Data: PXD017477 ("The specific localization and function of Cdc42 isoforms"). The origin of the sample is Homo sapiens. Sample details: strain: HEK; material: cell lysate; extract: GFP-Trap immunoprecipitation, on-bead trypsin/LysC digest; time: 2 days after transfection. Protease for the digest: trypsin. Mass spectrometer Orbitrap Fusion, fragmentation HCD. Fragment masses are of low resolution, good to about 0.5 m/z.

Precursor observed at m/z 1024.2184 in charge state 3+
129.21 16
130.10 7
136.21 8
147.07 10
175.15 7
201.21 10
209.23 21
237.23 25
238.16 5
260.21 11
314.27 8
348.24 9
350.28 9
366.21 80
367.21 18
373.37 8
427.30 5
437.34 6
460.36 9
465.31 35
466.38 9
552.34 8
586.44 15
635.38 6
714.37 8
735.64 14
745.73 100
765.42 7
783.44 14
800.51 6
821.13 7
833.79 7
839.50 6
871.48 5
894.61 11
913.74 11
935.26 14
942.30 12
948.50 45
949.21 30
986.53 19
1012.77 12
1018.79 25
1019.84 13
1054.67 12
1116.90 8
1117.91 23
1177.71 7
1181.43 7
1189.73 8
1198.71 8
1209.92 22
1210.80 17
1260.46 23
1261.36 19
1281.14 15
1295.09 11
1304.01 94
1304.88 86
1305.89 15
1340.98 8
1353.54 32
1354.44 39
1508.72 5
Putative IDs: {"DLHVSTGEFTDLKQQLERDSVVLSLLK": "90%"}
Modified residues: none | Chemical formula: C135H224N36O45 | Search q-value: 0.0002 | Taxon: Homo sapiens | Observed mass: 3069.633 Da | Order not shown by the fragments: D1-L2, T10-D11, K13-V21
Matched peaks: y(1)-18 (129.21) | y(1) (147.07) | a(2) (201.21) | y(2) (260.21) | b(3)-18 (348.24) | b(3) (366.21) | b(3) M+1 (367.21) | y(3) (373.37) | a(4) (437.34) | y(4) (460.36) | b(4) (465.31) | b(4) M+1 (466.38) | b(5) (552.34) | y(15)(3+) (586.44) | b(6)-18 (635.38) | b(21)(3+) (800.51) | b(22)(3+) (833.79) | b(8) (839.50) | b(23)(3+) (871.48) | y(16)(2+) (935.26) | y(25)(3+) (948.50) | b(9) (986.53) | y(19)(2+) (1116.90) | y(20)(2+) (1181.43) | y(21)(2+) (1209.92) | y(22)(2+) (1260.46) | y(23)(2+) (1304.01) | b(24)-18(2+) (1340.98) | y(24)(2+) (1353.54)